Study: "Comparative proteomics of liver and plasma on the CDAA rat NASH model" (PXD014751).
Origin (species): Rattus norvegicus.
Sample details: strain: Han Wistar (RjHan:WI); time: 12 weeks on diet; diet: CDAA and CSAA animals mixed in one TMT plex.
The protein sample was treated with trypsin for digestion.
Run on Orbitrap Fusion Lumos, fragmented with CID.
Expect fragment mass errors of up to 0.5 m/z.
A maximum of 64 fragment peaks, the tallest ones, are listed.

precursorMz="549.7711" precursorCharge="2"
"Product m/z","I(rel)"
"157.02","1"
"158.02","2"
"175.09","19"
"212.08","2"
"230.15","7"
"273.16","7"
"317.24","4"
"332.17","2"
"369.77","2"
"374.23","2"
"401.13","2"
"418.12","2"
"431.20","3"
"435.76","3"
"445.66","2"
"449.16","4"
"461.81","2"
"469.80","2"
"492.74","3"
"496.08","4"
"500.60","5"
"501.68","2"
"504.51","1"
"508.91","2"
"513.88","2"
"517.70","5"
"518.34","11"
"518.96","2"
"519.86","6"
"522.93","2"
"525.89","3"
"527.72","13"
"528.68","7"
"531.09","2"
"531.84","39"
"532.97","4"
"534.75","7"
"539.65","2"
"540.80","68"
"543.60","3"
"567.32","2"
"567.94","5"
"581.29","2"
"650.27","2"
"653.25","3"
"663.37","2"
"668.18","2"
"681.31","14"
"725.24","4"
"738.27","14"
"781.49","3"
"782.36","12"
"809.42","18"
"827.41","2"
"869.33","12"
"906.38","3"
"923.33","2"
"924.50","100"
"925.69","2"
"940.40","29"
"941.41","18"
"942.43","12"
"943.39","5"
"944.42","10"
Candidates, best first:
  [TMT6plex]-SGGSYGADR	0.99
PTMs: a TMT 6/10/11-plex tag on the N-terminus
Formula: C42[13C]4H72N13[15N]O17
Error: -2.5 ppm
Matched intensity: 55%
Protein's organism: Rattus norvegicus
Measured neutral mass: 1097.528 Da
Matched peaks:
ion	m/z
y1-17	158.02
y1	175.09
y2-17	273.16
b1	317.24
y4-17	401.13
y4	418.12
b3	431.20
b4	518.34
precursor-18^2+	540.80
y5	581.29
y6-18	650.27
b5-18	663.37
b5	681.31
y7	725.24
b6	738.27
a7	781.49
y8	782.36
b7	809.42
b8-18	906.38
b8	924.50
b8 13C	925.69